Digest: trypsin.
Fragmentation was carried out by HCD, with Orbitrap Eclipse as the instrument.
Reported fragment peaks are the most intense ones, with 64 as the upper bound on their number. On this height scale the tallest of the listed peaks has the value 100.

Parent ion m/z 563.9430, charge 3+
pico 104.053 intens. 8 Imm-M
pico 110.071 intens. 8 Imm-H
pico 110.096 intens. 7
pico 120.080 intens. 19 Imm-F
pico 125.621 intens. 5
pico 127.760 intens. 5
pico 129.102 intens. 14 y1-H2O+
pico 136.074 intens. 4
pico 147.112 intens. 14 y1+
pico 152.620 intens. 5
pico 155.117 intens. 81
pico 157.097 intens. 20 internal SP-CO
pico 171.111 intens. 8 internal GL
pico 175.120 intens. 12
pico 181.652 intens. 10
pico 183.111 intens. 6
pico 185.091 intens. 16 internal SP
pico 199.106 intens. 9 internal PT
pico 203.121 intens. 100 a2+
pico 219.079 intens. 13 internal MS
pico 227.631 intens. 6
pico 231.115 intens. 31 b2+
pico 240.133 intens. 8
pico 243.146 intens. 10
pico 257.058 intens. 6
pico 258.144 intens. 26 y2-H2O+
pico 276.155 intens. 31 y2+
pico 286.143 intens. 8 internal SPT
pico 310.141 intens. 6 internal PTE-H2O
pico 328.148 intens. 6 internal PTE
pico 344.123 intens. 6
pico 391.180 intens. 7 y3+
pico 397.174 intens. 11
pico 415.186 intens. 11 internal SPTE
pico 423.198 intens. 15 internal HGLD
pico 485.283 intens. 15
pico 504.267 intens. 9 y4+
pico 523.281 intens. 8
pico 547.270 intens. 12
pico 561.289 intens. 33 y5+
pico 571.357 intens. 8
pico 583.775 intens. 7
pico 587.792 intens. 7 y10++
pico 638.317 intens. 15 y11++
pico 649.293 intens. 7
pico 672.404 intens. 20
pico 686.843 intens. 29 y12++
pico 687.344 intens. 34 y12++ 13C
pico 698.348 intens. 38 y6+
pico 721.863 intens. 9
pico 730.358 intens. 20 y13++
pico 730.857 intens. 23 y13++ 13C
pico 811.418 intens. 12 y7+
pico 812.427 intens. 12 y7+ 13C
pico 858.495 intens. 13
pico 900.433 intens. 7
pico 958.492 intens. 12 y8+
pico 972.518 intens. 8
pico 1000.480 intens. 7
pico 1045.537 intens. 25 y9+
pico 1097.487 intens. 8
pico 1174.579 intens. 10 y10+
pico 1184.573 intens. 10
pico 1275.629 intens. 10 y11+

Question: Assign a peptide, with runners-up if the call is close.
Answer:
#1 VMSPTESFIHGLDEK (99%)

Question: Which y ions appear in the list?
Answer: y1, y2, y3, y4, y5, y6, y7, y8, y9, y10, y11, y12 and y13.

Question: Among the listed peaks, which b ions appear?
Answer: b2.

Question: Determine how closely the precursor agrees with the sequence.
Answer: m/z (calc) = 563.9433; error = -0.5 ppm.